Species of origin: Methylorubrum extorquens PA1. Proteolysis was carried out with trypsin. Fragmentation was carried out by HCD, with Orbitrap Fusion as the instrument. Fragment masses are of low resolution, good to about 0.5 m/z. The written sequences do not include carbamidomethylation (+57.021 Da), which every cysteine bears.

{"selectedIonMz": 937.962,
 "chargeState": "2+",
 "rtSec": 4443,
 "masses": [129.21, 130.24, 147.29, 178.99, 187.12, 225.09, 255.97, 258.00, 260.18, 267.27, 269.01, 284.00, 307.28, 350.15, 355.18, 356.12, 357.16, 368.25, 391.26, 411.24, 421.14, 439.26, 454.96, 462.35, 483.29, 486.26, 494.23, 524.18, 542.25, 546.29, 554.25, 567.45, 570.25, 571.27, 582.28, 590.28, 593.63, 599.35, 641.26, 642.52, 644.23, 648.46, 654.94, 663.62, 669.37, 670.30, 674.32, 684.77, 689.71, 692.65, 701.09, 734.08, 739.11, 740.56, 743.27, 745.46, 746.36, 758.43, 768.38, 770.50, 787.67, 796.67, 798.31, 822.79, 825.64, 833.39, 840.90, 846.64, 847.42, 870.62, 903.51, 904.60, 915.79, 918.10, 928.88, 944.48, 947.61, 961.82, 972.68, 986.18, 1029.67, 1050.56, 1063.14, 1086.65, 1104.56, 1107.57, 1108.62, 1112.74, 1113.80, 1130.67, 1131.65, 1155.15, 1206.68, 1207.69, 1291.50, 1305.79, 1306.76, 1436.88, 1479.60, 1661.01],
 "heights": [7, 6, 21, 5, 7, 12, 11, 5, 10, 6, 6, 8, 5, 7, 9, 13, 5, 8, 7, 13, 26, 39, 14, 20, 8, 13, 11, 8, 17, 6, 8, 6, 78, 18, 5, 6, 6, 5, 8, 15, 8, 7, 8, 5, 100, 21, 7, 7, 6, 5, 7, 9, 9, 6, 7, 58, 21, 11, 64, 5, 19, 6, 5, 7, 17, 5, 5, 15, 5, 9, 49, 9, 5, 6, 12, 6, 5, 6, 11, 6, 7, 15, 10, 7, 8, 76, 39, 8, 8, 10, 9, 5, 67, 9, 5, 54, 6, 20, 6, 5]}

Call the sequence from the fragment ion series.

Given a precursor m/z of 937.962 and a charge of 2+, the neutral mass equals 1873.909 Da.

y ladder, read from the C-terminal end, beginning with water plus a proton (19.018):
y1 147.29: +128.27 = K/Q
y2 260.18: +112.89 = L/I
y3 391.26: +131.08 = M
y4 462.35: +71.09 = A
y? 648.46: +186.11 = a gap that fits W, or A + D, or E + G, or S + V (order open)
y? 745.46: +97.00 = P
y? 846.64: +101.18 = T
y? 903.51: +56.87 = G
y? 1050.56: +147.05 = F
y? 1107.57: +57.01 = G
y? 1206.68: +99.11 = V
y? 1305.79: +99.11 = V
y? 1436.88: +131.09 = M
y? 1661.01: +224.13 = a gap that fits H + S (order open)
Step from the last y ion to MH+: 213.91 = a gap that fits D + V, or L/I + T (order open)

The b-ion series, read from the N-terminus, with a start of 1.007 (one proton):
b? 439.26: +438.25 = a gap that this step does not resolve
b? 570.25: +130.99 = M
b? 669.37: +99.12 = V
b? 768.38: +99.01 = V
b? 825.64: +57.26 = G
b? 1029.67: +204.03 = a gap that fits F + G, or G + M(+15.99) (order open)
b? 1130.67: +101.00 = T

That gives {213.91}{224.13}MVVGFGTP{186.11}AML(K/Q); these steps do not settle the rest. L is written for L/I.

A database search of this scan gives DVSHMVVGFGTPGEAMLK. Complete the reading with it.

213.91 = DV (calculated 214.095)
224.13 = SH (calculated 224.091)
186.11 = GE (calculated 186.064)
Whole peptide: calculated 1873.907 Da, measured 1873.909.

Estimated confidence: 99%
What each peak is: 129.21 y1-H2O | 147.29 y1 | 187.12 a2 | 260.18 y2 | 391.26 y3 | 411.24 a4 | 421.14 b4-H2O | 439.26 b4 | 462.35 y4 | 542.25 a5 | 570.25 b5 | 571.27 b5 13C | 648.46 y6 | 669.37 b6 | 670.30 b6 13C | 740.56 a7 | 745.46 y7 | 746.36 y7 13C | 768.38 b7 | 787.67 y15^2 | 825.64 b8 | 846.64 y8 | 903.51 y9 | 904.60 y9 13C | 928.88 p-H2O^2 | 1029.67 b10 | 1050.56 y10 | 1107.57 y11 | 1108.62 y11 13C | 1130.67 b11 | 1206.68 y12 | 1207.69 y12 13C | 1305.79 y13 | 1306.76 y13 13C | 1436.88 y14 | 1661.01 y16